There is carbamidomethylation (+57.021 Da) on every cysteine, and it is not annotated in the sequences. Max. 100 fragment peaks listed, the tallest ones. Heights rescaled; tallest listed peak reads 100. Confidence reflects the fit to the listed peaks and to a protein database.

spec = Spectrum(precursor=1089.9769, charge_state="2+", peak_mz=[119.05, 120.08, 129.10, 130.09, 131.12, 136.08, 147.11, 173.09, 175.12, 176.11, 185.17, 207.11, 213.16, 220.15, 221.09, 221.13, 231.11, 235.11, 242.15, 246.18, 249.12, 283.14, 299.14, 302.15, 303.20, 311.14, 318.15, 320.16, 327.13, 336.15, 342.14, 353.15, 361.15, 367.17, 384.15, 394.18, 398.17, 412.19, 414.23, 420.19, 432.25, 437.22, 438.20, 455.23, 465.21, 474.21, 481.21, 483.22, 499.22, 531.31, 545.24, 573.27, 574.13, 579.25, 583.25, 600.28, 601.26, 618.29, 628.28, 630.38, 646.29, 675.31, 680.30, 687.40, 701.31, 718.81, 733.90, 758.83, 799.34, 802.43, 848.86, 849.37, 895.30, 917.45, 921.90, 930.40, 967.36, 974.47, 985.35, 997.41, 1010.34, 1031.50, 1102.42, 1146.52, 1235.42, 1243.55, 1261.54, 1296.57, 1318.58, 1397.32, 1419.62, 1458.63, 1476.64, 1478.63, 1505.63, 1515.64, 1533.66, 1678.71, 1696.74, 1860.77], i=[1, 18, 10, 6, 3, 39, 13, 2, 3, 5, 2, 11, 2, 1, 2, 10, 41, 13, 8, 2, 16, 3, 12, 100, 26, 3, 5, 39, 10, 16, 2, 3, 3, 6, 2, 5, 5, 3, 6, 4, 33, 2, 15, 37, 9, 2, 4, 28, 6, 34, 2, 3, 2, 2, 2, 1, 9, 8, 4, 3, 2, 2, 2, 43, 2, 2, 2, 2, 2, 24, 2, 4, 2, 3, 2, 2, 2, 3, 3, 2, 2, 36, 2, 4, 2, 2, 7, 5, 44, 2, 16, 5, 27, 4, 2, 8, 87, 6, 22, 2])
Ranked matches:
1. FTAYYGGTGS[Formyl]DGGDDGVVEGVK [90%]
Molecular formula: C94H135N23O37
Calculated monoisotopic mass: 2177.9389 Da
Precursor mass error: +0.1 ppm
Matched intensity: 86%
Source protein: Uncharacterized protein (LOC100827723, I1IQE0)
Species: Brachypodium distachyon
Stretches of unproven order: F1-T2, G9-S10
Explained peaks: 120.08 = Imm-F, 129.10 = y1-H2O, 130.09 = y1-NH3, 136.08 = Imm-Y, 147.11 = y1, 173.09 = internal TA, 207.11 = internal AY-CO, 221.09 = internal YG, 221.13 = a2, 231.11 = b2-H2O, 235.11 = internal AY, 246.18 = y2, 249.12 = b2, 299.14 = internal YY-CO, 302.15 = b3-H2O, 303.20 = y3, 318.15 = internal TAY-H2O, 320.16 = b3, 327.13 = internal YY, 336.15 = internal TAY, 384.15 = internal YYG, 398.17 = internal AYY, 414.23 = y4-H2O, 432.25 = y4, 455.23 = a4, 465.21 = b4-H2O, 483.22 = b4, 499.22 = internal TAYY, 531.31 = y5, 618.29 = a5, 628.28 = b5-H2O, 630.38 = y6, 646.29 = b5, 687.40 = y7, 701.31 = y15-H2O++, 758.83 = y17-NH3++, 802.43 = y8, 848.86 = y18++, 849.37 = y18++ iso1, 917.45 = y9, 921.90 = y19-NH3++, 930.40 = y19++, 974.47 = y10, 1031.50 = y11, 1146.52 = y12, 1243.55 = y13-H2O, 1318.58 = y14, 1419.62 = y15, 1458.63 = y16-H2O, 1476.64 = y16, 1515.64 = y17-H2O, 1533.66 = y17, 1678.71 = y18-H2O, 1696.74 = y18

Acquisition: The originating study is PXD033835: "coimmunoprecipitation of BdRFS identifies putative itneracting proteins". The biological material was derived from Brachypodium distachyon. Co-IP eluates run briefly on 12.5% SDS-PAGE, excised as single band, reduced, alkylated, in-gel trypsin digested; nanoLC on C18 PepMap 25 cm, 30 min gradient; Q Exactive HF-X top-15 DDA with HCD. The sample: material: leaf; health: healthy; extract: co-immunoprecipitation eluate, in-gel trypsin digest. Enzyme: trypsin. These are deconvoluted peaks, so an ion of higher charge, the precursor included, can appear at its 1+ m/z.